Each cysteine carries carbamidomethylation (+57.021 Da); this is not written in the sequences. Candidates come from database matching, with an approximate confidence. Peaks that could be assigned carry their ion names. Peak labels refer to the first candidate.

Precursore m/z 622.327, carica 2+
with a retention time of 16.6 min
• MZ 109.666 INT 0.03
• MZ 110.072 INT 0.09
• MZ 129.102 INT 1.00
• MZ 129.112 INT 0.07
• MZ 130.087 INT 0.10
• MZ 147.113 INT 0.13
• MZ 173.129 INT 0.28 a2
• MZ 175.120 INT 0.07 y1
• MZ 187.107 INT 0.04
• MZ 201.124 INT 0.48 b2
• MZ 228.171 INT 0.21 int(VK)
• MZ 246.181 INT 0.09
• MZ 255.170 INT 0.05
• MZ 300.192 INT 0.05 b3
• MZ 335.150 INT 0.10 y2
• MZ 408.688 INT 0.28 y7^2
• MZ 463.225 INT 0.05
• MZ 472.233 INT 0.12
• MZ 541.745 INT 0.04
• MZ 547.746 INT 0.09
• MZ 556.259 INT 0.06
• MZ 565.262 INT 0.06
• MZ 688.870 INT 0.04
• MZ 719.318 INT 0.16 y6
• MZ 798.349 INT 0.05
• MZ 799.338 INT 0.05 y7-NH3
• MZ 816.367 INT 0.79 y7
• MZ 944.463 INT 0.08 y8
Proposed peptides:
1. SLVKPPSAECR, probability 99%
Modified residues: only the fixed ones; Calculated monoisotopic mass: 1242.6391 Da; Bond coverage: 6 of 10; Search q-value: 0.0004; Observed mass: 1242.639 Da

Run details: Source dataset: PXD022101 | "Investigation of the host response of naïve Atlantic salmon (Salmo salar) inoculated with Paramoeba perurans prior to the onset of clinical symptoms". Biological source: Salmo salar. The sample: material: blood serum. Proteolysis: trypsin. Spectra were acquired by HCD fragmentation; the instrument was Q Exactive.